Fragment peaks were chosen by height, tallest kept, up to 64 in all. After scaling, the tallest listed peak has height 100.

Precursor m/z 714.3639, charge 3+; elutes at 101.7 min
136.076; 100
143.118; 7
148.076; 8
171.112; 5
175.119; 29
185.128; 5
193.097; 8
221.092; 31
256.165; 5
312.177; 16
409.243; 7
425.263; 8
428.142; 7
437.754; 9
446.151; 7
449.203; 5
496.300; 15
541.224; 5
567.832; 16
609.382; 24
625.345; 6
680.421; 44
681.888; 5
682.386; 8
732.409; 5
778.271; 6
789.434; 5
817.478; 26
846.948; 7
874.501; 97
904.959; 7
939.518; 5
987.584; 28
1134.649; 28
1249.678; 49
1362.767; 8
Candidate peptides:
  YGLDDNTIDFIGHALALHR (almost certain, 99%)
Molecular formula: C96H145N27O29
Monoisotopic mass: 2140.0702 Da
Precursor error: -0.1 ppm
Intensity explained: 94%
Protein match: Guanosine nucleotide diphosphate dissociation inhibitor (KK1_021077, A0A151UC16)
Protein's organism: Cajanus cajan
Observed mass: 2140.070 Da
Stretches of unproven order: Y1-G2, L3-D4
What each peak is: y1 (175.119) | y2 (312.177) | y3 (425.263) | y4 (496.300) | y5 (609.382) | y6 (680.421) | y7 (817.478) | y7^2 (409.243) | y8 (874.501) | y8^2 (437.754) | y9 (987.584) | y10 (1134.649) | y10^2 (567.832) | y11 (1249.678) | y11^2 (625.345) | y12 (1362.767) | y12^2 (681.888) | y13^2 (732.409) | y14^2 (789.434) | y15^2 (846.948) | b2 (221.092) | b4 (449.203) | a2 (193.097) | int(GL-CO) (143.118) | int(GL) (171.112) | int(AL) (185.128) | int(ALA) (256.165) | int(DDNT) (446.151) | immonium Y (136.076) | y12^2 isotope (682.386)

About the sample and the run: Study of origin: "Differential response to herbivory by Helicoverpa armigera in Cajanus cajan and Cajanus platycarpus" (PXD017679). Source species: Cajanus cajan. Sample conditions: material: leaf. Enzyme: trypsin. The instrument in this experiment was Q Exactive HF.